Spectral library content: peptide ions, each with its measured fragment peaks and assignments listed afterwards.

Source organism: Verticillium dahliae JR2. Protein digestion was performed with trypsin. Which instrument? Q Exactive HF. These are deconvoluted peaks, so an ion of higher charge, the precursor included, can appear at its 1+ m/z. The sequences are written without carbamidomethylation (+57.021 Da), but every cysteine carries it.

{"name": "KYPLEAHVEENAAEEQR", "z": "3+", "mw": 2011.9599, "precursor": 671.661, "masses": [175.120,183.149,200.138,204.507,223.209,247.146,292.165,340.185,411.223,520.285,539.807,548.283,632.297,647.352,654.178,703.341,739.454,817.380,861.410,861.900,946.420,947.386,1075.453,1174.527,1175.513,1311.592,1356.063,1356.375], "heights": [23,21,15,15,30,20,15,20,18,20,15,31,29,16,16,15,16,15,26,21,18,19,100,69,50,22,21,17], "label": ["y1","","","","","","b2","PLE internal","b7-H2O++","","","PLEAH internal","y5","PLEAHV internal","","y6","","y7","y15++","","y8","","y9","y10","","y11","",""]}
Probability: 99%

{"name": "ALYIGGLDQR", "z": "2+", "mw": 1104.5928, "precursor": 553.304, "masses": [84.045,84.082,86.097,91.055,101.072,102.056,102.251,102.870,110.072,120.081,127.087,129.103,130.087,136.076,138.055,147.113,155.081,157.134,159.529,171.114,172.562,175.120,181.061,185.129,187.144,199.071,199.108,202.054,215.139,217.082,219.080,242.150,245.078,249.160,261.156,277.155,286.151,303.177,305.155,314.099,348.191,360.191,385.133,401.179,418.206,461.272,558.326,588.307,628.307,645.332,705.392,758.417,777.433,821.453,822.464,863.458,886.453,921.478], "heights": [2,5,35,4,2,2,1,1,1,7,2,9,2,100,30,2,1,32,1,2,1,9,2,28,9,2,1,6,1,11,2,2,5,34,1,9,4,62,2,5,23,1,1,2,2,2,12,12,2,96,5,40,1,2,5,4,2,19], "label": ["immonium Q-NH3","","immonium L/I","","immonium Q","","","","","","","","","immonium Y","","","","a2","","IG internal","","y1","","b2","","","","","","","","","","LY-CO internal","","LY internal","y2-NH3","y2","","","b3","","","y3-NH3","y3","b4","","y5","y6-NH3","y6","","y7","","","","","","y8"]}
Probability: 99%

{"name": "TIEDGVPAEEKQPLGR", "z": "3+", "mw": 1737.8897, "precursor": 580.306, "masses": [120.081,122.412,127.241,129.103,130.086,136.076,141.102,142.122,143.118,157.134,169.097,169.134,175.119,181.561,185.165,187.144,193.097,197.128,199.071,215.139,217.137,218.899,221.128,226.116,227.067,240.133,256.093,262.956,284.088,298.140,302.099,337.150,355.161,373.171,399.189,401.165,425.249,427.180,430.117,442.277,477.262,514.277,553.305,555.278,558.292,570.336,587.677,683.339,686.389,698.429,775.410,827.468,868.446,956.512,1027.542,1124.606,1126.594,1667.406], "heights": [8,1,1,14,2,7,3,4,3,2,7,2,3,1,2,100,2,2,3,12,1,2,3,2,11,2,3,2,4,3,20,8,8,7,2,2,2,4,2,18,2,2,2,3,2,9,2,2,2,7,2,10,2,10,7,90,6,2], "label": ["","","","","","","PA-CO internal","","","","PA internal","","y1","","","a2","","b2-H2O","","b2","","","","QP internal","","","","","EDG-H2O internal","PAE internal","EDG internal","","","","","EDGV internal","y4-NH3","PAEE internal","","y4","","y9++","y5-NH3","PAEEK internal","","y5","","PAEEKQ internal","","y6","","y7","","y8","y9","y10","",""]}
Probability: 99%

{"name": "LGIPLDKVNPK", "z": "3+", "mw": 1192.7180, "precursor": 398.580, "masses": [84.045,84.081,86.097,91.840,110.071,120.081,129.055,129.103,130.086,133.676,143.118,147.113,171.113,183.149,201.125,207.168,210.630,211.144,222.964,226.118,226.155,244.134,244.165,326.171,341.181,358.208,407.243,454.266,457.282,535.327,553.330,585.373,667.378,683.377,700.399,813.490,910.536], "heights": [3,13,100,2,3,9,3,11,2,2,34,4,9,36,2,2,2,11,3,3,4,2,15,11,3,12,2,3,5,3,2,9,10,3,38,19,61], "label": ["","immonium K-NH3","immonium L/I","","","","","y1-H2O","y1-NH3","","a2","y1","b2","IP-CO internal","","","","IP internal","","","y2-H2O","","y2","PLD internal","y3-NH3","y3","y7++","PLDK internal","y4","","PLDKV internal","y5","PLDKVN internal","y6-NH3","y6","y7","y8"]}
Probability: 99%